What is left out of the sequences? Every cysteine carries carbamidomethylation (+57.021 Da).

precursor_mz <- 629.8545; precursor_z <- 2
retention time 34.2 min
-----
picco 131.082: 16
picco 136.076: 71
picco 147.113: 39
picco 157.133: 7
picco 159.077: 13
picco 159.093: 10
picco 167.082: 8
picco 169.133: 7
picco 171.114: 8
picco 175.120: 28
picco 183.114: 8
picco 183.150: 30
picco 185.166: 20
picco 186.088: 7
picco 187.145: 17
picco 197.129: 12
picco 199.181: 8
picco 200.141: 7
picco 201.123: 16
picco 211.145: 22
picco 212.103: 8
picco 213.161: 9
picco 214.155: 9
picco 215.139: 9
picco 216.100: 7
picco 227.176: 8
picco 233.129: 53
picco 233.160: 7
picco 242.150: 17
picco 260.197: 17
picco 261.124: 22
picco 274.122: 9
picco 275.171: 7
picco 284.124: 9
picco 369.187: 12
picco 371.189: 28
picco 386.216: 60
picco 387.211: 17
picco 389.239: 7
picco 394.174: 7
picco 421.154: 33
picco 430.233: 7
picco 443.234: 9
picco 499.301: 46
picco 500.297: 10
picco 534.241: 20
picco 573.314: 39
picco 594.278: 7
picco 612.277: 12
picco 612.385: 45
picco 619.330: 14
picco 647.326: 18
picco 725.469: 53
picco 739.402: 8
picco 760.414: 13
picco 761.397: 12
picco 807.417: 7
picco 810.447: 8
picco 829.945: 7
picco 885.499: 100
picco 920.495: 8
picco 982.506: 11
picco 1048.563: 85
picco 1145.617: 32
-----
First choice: IPYCLLLPNR
Estimated confidence: 0.99
Formula: C58H95N15O14S
Precursor error: +3.2 ppm
Share of listed intensity explained: 65%
Bonds covered: 8 of 9
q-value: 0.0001
Order taken from the database: P8-N9
Fragment assignments: 175.120 = y1 | 386.216 = y3 | 499.301 = y4 | 612.385 = y5 | 725.469 = y6 | 885.499 = y7 | 1048.563 = y8 | 1145.617 = y9 | 573.314 = y9++ | 211.145 = b2 | 534.241 = b4 | 647.326 = b5 | 760.414 = b6 | 369.187 = y3-NH3 | 183.150 = a2 | 619.330 = a5 | 199.181 = internal-LL-CO | 212.103 = internal-PN | 227.176 = internal-LL | 233.129 = internal-PY-CO | 261.124 = internal-PY | 274.122 = internal-CL | 421.154 = internal-PYC | 136.076 = Imm-Y

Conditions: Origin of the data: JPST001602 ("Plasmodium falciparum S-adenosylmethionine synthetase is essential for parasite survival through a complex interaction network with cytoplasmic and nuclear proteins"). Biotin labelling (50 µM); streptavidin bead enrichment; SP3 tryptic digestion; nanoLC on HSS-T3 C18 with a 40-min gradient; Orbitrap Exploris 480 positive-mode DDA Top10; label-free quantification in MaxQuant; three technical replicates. The protein sample was treated with trypsin for digestion. Fragmentation | HCD.